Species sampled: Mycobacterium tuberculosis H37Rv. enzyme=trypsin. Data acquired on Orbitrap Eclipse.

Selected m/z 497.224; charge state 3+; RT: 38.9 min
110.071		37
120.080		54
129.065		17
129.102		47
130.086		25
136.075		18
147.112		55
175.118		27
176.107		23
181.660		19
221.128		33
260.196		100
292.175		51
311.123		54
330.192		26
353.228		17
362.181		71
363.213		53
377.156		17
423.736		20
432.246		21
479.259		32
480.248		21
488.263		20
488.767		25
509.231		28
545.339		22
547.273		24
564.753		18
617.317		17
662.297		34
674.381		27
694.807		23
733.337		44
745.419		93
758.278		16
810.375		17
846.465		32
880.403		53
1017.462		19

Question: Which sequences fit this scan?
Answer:
1. TNEQHFADDGDIK [99%]

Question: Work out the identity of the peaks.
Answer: 110.071: imm(H), 120.080: imm(F), 129.102: y1-H2O, 130.086: y1-NH3, 147.112: y1, 260.196: y2, 432.246: y4, 509.231: y9++, 547.273: y5, 564.753: y10-NH3++, 662.297: y6, 694.807: y12++, 733.337: y7, 880.403: y8, 1017.462: y9
Apparently also in the isolation window: FTAEELRK (2+), giving 545.339: y4, 674.381: y5, 745.419: y6, 846.465: y7